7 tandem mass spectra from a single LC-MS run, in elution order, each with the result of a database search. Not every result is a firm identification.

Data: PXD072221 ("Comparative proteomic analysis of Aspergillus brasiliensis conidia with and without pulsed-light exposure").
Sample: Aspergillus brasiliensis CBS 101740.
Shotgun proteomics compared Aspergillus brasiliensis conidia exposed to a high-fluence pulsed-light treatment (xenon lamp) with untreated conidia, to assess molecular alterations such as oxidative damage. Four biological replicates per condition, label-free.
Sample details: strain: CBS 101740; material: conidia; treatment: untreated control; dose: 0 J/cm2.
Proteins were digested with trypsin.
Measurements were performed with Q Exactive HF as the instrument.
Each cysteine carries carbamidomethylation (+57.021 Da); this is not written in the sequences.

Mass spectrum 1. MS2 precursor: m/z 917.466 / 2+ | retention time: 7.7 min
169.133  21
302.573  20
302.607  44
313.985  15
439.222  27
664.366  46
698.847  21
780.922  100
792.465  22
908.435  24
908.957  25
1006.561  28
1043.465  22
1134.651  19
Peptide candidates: {"SGEPVDDKDVKPKYEK": 0.90}
Bond coverage: 6 of 15
Organism: Aspergillus brasiliensis
Assigned peaks:
- y3+, 439.22
- y5+, 664.37
- y6+, 792.47
- y8+, 1006.56
- y9+, 1134.65
- y13++, 780.92
- precursor-NH3++, 908.96

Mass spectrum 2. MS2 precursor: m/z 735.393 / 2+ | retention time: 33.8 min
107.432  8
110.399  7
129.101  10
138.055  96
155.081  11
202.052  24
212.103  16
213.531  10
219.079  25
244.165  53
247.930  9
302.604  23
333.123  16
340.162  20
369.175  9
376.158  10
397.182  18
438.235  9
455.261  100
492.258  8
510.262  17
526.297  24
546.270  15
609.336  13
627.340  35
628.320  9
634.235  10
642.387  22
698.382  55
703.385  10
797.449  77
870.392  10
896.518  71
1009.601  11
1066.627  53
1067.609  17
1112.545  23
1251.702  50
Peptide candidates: {"AM[Oxidation]GGAGLVVATAPNPK": 0.99}
Bond coverage: 11 of 15
Organism: Aspergillus brasiliensis
Assigned peaks:
- y2+, 244.17
- y4+, 455.26
- y5+, 526.30
- y6+, 627.34
- y7+, 698.38
- y8+, 797.45
- y9+, 896.52
- y10+, 1009.60
- y11+, 1066.63
- y14+, 1251.70
- b2+, 219.08
- b4+, 333.12
- y1-H2O+, 129.10
- y4-NH3+, 438.24
- y6-H2O+, 609.34
- b2-CH4SO+, 155.08
- b3-CH4SO+, 212.10
- b5-CH4SO+, 340.16
- b6-CH4SO+, 397.18
- b7-CH4SO+, 510.26

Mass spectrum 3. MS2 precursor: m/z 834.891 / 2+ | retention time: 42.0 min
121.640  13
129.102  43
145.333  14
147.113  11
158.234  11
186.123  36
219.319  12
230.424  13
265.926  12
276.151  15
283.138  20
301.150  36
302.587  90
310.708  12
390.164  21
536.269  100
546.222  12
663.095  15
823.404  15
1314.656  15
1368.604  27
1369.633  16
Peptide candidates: {"GKDPDDAFSSIPYEK": 0.90}
Bond coverage: 6 of 14
Organism: Aspergillus brasiliensis
Assigned peaks:
- y1+, 147.11
- y2+, 276.15
- y4+, 536.27
- y7+, 823.40
- y12+, 1368.60
- b2+, 186.12
- b3+, 301.15
- y1-H2O+, 129.10
- b3-H2O+, 283.14
- PYE internal, 390.16

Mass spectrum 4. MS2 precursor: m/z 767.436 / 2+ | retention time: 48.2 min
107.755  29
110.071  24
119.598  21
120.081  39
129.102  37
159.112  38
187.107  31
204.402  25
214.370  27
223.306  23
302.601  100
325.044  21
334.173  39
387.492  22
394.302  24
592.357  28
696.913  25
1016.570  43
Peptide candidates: {"SVFALNESVAAGLKK": 0.60}
Assigned peaks:
- y10+, 1016.57
- b2+, 187.11
- b3+, 334.17
- y1-H2O+, 129.10
- a2+, 159.11
- Imm-F, 120.08

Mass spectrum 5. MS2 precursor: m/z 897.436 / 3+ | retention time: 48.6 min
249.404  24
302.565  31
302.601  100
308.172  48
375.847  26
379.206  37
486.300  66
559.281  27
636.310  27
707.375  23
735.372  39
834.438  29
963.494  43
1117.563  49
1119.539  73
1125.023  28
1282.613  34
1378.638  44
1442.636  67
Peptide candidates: {"AVHAAEGVVEATICYSGDM[Oxidation]LNPNKK": 0.90}
Bond coverage: 10 of 24
Organism: Aspergillus brasiliensis
Assigned peaks:
- y4+, 486.30
- y10+, 1119.54
- y11+, 1282.61
- y12+, 1442.64
- b3+, 308.17
- b4+, 379.21
- b7+, 636.31
- b8+, 735.37
- b9+, 834.44
- b10+, 963.49
- y12-CH4SO+, 1378.64
- b12-H2O+, 1117.56
- b12-H2O++, 559.28

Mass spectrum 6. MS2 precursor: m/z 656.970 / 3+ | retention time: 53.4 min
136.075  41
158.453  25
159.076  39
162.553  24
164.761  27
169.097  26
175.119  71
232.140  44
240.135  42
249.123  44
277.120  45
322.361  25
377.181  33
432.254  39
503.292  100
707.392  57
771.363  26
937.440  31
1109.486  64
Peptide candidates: {"FEAPAATTAGDDDGFATVGR": 0.90}
Bond coverage: 8 of 19
Organism: Aspergillus brasiliensis
Assigned peaks:
- y1+, 175.12
- y2+, 232.14
- y4+, 432.25
- y5+, 503.29
- y7+, 707.39
- y9+, 937.44
- y11+, 1109.49
- b2+, 277.12
- b8-H2O+, 771.36
- a2+, 249.12
- AP internal, 169.10
- APA internal, 240.14
- GFAT internal, 377.18

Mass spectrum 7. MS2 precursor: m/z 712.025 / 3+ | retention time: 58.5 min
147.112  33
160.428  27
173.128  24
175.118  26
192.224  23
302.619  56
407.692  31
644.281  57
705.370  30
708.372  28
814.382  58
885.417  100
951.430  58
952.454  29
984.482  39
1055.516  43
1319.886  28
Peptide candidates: {"RGEWDVAAVAKNEFDLEGK": 0.90}
Bond coverage: 7 of 18
Organism: Aspergillus brasiliensis
Assigned peaks:
- y1+, 147.11
- y8+, 951.43
- b5+, 644.28
- b7+, 814.38
- b7++, 407.69
- b8+, 885.42
- b9+, 984.48
- b10+, 1055.52
- y17-NH3++, 952.45